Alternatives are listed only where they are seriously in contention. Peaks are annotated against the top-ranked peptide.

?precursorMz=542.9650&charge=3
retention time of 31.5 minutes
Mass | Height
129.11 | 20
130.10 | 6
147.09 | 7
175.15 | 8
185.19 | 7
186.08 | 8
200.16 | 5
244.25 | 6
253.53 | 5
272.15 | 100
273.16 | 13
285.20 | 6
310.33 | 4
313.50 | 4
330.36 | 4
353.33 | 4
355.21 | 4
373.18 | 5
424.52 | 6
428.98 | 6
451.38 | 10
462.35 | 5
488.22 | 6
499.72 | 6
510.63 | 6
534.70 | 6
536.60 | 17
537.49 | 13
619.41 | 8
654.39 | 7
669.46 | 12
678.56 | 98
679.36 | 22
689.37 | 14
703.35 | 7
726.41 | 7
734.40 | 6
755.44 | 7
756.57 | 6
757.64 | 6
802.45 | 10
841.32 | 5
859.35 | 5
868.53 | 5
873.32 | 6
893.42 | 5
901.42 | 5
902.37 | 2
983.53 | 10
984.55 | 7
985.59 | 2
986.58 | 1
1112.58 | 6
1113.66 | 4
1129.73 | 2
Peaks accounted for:
175.15  y1 +R
272.15  y2 +P
373.18  y3 +T
901.42  y9
451.38  y9++
186.08  b2 +GQ
726.41  b7
678.56  b14++
355.21  y3-H2O
669.46  b14-H2O++
983.53  y10-NH3 or a10
902.37  y9 13C
Putative peptide: GQLTNIVSPTAATTPR
Confidence: more likely than not
Other possibilities: -
Observed mass: 1625.873 Da

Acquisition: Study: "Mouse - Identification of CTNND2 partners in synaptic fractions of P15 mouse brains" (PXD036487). This sample is of Mus musculus origin. Experimental condition: strain: Swiss; material: brain synaptic membrane fraction; time: postnatal day 15. The proteins were cleaved with trypsin. The mass spectrometer used was Orbitrap Fusion, with HCD as the fragmentation method. MS2 resolution: low (0.5 m/z tolerance).